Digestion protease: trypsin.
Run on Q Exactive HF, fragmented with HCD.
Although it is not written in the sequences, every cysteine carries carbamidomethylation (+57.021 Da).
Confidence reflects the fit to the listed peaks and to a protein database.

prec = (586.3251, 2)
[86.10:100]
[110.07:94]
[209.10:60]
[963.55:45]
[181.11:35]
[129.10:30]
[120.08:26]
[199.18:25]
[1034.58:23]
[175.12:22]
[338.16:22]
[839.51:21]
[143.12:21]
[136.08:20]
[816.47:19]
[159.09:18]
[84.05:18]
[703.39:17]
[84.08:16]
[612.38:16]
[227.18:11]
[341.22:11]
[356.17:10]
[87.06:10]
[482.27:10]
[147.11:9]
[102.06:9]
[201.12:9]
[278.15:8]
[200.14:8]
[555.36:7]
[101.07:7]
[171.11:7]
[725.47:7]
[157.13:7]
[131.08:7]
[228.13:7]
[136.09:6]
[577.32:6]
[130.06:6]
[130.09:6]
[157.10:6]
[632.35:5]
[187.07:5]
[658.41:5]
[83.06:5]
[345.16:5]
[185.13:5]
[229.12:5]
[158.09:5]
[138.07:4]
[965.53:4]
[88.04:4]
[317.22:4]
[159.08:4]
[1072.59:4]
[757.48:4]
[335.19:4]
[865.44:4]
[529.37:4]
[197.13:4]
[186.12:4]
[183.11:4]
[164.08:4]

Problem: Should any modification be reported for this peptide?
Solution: No, nothing to report.

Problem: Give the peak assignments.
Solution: imm. L/I 86.10 | imm. H 110.07 | imm. F 120.08 | internal LA-CO 157.13 | y1-NH3 158.09 | y1 175.12 | a2 181.11 | internal LA 185.13 | b2 209.10 | b3-H2O 338.16 | internal ALC 345.16 | b3 356.17 | y8++ 482.27 | parent-H2O++ 577.32 | y5 632.35 | y6 703.39 | y7 816.47 | y8 963.55 | y9 1034.58

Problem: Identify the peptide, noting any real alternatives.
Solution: HAFLALCALR
ID confidence: 99%
Other contenders: none close

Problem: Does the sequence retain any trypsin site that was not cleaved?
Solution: No site was missed.

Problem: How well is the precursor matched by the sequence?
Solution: Calculated m/z 586.3239 implies an error of +2.1 ppm.

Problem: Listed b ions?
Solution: b2 and b3.